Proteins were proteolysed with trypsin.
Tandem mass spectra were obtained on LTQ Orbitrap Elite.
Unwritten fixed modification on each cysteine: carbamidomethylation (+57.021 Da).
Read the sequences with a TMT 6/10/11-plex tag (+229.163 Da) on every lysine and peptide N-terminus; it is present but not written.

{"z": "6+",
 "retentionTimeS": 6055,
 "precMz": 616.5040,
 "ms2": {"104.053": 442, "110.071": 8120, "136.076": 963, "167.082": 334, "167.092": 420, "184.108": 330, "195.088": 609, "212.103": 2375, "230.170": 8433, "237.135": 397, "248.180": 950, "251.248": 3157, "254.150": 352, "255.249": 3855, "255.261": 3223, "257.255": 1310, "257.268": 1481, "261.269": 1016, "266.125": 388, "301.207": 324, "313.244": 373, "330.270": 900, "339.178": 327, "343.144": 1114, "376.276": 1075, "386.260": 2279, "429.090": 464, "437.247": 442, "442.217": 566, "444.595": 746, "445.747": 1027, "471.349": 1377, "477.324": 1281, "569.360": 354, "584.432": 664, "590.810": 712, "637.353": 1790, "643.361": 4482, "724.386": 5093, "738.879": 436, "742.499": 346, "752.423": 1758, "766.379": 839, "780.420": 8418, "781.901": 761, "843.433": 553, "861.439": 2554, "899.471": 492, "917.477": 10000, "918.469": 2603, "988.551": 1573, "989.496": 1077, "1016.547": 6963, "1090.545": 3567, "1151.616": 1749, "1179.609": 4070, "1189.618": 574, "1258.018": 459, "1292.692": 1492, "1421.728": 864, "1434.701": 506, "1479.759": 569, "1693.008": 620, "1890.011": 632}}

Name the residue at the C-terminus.
Lysine [K].

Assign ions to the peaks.
immonium M at 104.053, immonium H at 110.071, immonium Y at 136.076, internal GH-CO at 167.092, internal PN-CO at 184.108, internal GH at 195.088, internal PN at 212.103, intact tag at 230.170, internal HV at 237.135, internal AGH at 266.125, b1 at 301.207, internal PNM at 343.144, y1 at 376.276, internal LK at 471.349, y2 at 477.324, internal KPN at 569.360, internal LLK at 584.432, y3 at 637.353, b4 at 643.361, y4 at 724.386, a5 at 752.423, y12(2+) at 766.379, b5 at 780.420, y5-H2O at 843.433, y5 at 861.439, b6-H2O at 899.471, b6 at 917.477, y6 at 918.469, a7 at 988.551, y7 at 989.496, b7 at 1016.547, y8 at 1090.545, a8 at 1151.616, b8 at 1179.609, y9 at 1189.618, b9 at 1292.692, b10 at 1421.728, y11 at 1434.701

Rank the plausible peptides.
ALNDHHVYLEGTLLKPNMVTAGHSCTK (confidence 0.99)

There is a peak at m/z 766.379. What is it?
At m/z 766.379: y12(2+), corresponding to the last 12 residues (PNMVTAGHSCTK), charge 2+.

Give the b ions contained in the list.
b1, b4, b5, b6, b7, b8, b9 and b10.

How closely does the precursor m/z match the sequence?
We calculate m/z 616.5029, so the error is +1.7 ppm.

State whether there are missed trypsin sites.
It has none.